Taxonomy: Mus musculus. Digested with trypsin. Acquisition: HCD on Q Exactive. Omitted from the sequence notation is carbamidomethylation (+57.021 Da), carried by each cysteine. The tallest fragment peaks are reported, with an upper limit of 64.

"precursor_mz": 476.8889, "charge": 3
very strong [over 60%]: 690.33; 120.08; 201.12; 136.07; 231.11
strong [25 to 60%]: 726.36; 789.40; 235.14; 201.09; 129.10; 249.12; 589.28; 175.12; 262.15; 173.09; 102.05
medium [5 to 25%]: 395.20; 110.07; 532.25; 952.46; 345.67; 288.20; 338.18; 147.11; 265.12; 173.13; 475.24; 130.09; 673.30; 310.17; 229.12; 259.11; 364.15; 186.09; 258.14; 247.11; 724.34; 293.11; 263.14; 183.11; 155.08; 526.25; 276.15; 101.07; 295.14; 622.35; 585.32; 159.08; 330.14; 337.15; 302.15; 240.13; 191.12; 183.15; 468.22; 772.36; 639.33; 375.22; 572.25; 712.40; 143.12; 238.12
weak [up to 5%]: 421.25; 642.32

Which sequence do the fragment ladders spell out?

Neutral precursor mass: 1427.645 Da, from m/z 476.8889 at charge 3+.

y series, C-terminal residue first, counted from water plus a proton (19.018):
y1 175.12: +156.10 = R
y2 338.18: +163.06 = Y
y3 475.24: +137.06 = H
y4 589.28: +114.04 = N
y5 690.33: +101.05 = T
y6 789.40: +99.07 = V
y7 952.46: +163.06 = Y
MH+ exceeds the last y ion by 476.19, corresponding to a gap of unknown composition

What the steps support is <gap 476.19>YVTNHYR; they leave the rest open.

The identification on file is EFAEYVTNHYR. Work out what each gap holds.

476.19: EFAE, 476.191 by calculation
Peptide mass: 1427.647 Da (calculated).

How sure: confident
Explained peaks:
a1	102.05
imm H	110.07
imm F	120.08
imm Y	136.07
int AE-28	173.09
int VT-28	173.13
y1	175.12
int VT-18	183.11
int AE	201.09
int VT	201.12
int YV-28	235.14
y3^2	238.12
a2	249.12
b2-18	259.11
int YV	263.14
int EY-28	265.12
int EY	293.11
y4^2	295.14
b3-18	330.14
y5-17^2	337.15
y2	338.18
y5^2	345.67
int AEY	364.15
y6^2	395.20
y7-17^2	468.22
y3	475.24
y8-18^2	532.25
y4-17	572.25
y4	589.28
y5-17	673.30
y5	690.33
y6-17	772.36
y6	789.40
y7	952.46